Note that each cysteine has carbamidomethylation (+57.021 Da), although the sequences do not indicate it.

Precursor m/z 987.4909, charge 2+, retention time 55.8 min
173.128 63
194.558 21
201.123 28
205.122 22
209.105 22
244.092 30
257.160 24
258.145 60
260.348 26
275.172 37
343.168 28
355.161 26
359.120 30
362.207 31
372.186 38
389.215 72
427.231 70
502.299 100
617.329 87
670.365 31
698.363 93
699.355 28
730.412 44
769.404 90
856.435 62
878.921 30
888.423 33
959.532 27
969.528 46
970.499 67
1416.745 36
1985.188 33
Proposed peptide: SLQDDSKNENLLDLNQK (probable, 90%)
Chemical formula: C81H136N24O33 | Precursor mass error: -1.5 ppm | Matched intensity: 45% | Cleavages seen: 6 of 16 | Protein: Bridge-like lipid transfer protein family member 2 (BLTP2, Q14667) | Residues: 1841-1857 | Order taken from the database: S1-L2, Q3-L11, Q16-K17
Fragment matches: 275.172 -> y2, 389.215 -> y3, 502.299 -> y4, 617.329 -> y5, 730.412 -> y6, 201.123 -> b2, 257.160 -> y2-H2O, 258.145 -> y2-NH3, 372.186 -> y3-NH3, 878.921 -> y15-NH3^2, 173.128 -> a2, 244.092 -> int. QD, 359.120 -> int. QDD

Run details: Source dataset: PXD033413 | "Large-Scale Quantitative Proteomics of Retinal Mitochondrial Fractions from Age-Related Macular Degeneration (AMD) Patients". Sample organism: Homo sapiens. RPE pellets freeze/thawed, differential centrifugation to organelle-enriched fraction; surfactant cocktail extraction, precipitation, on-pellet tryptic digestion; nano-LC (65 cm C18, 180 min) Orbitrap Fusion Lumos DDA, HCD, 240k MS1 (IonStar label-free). Experimental condition: material: retinal pigment epithelium, organelle-enriched fraction; clinical group: early AMD (Minnesota Grading System stage 2). Digestion was done with trypsin. Acquisition instrument: Orbitrap Fusion Lumos.